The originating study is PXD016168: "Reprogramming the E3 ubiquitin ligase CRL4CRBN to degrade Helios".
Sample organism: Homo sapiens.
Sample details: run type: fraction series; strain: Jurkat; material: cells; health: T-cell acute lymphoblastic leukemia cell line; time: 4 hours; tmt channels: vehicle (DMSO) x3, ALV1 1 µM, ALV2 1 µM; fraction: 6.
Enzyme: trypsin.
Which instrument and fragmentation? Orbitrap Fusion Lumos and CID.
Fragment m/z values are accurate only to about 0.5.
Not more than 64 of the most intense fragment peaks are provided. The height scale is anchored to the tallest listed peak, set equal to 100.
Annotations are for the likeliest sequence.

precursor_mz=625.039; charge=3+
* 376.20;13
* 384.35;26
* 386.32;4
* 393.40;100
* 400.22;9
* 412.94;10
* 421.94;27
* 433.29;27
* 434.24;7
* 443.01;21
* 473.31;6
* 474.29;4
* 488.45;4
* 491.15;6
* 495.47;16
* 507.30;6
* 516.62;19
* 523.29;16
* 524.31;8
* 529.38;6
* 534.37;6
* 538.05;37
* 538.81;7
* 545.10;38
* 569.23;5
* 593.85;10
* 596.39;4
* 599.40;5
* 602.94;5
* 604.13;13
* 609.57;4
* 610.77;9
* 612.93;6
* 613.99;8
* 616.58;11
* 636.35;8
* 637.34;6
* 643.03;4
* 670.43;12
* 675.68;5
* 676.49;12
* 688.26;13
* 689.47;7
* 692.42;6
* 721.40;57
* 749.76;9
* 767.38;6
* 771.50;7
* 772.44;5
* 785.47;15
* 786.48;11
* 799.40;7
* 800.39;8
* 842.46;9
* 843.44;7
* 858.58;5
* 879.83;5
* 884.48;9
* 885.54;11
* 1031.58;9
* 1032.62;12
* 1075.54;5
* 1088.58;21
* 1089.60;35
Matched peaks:
393.40 → y6^2+
721.40 → b12^2+
545.10 → b8^2+
433.29 → y2
421.94 → y7^2+
1088.58 → b8
516.62 → b7^2+
495.47 → y8^2+
785.47 → y6
688.26 → y5
376.20 → y1
670.43 → b11^2+ or y5-18
593.85 → b9^2+
1031.58 → b7
842.46 → y7
884.48 → b6
771.50 → b5
434.24 → y2 iso1
534.37 → y3
507.30 → b7-18^2+
767.38 → y6-18
Best match: [TMT6plex]-PAPYIIFGPPGTGK[TMT6plex]
Probability: 0.99
Other possibilities: -
Modified residues: a TMT 6/10/11-plex tag on the N-terminus and a TMT 6/10/11-plex tag on K14
Explained intensity: 51%
Cleavages seen: 8 of 13
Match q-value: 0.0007
Protein: Helicase MOV-10 (MOV10, Q9HCE1)
Protein positions: 517-530
Protein's organism: Homo sapiens
Order not fixed by the main ion series: P1-I5, P10-G11